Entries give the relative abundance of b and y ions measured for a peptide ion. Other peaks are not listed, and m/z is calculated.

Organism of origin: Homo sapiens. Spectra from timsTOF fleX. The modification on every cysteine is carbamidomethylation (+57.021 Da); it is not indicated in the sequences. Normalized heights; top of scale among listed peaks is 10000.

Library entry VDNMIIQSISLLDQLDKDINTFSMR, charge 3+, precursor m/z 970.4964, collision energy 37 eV
814.4128;1357 "b7"
848.4222;9751 "y14²⁺"
868.4346;4939 "y7"
901.4448;2839 "b8"
904.9642;7778 "y15²⁺"
948.4802;1235 "y16²⁺"
1005.0222;7778 "y17²⁺"
1014.5289;4197 "b9"
1021.5273;8271 "b18²⁺"
1048.5382;1482 "y18²⁺"
1112.5675;6914 "y19²⁺"
1169.1096;9751 "y20²⁺"
1225.6516;2839 "y21²⁺"
1348.1934;10000 "y23²⁺"

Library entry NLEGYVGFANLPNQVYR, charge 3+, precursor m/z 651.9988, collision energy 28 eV
776.4050;2200 "y6"
863.9310;8599 "y15²⁺"
880.4199;2200 "b8"
889.4890;10000 "y7"
920.4730;4199 "y16²⁺"
951.4570;4800 "b9"
1003.5320;5400 "y8"
1065.5000;10000 "b10"
1074.5691;7798 "y9"
1178.5841;2000 "b11"

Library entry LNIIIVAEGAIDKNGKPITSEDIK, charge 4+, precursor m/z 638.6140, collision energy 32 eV
902.4829;9824 "y8"
907.9783;10000 "y17²⁺"
923.5560;2106 "b9"
943.4969;10000 "y18²⁺"
993.0311;8945 "y19²⁺"
1049.5731;8423 "y20²⁺"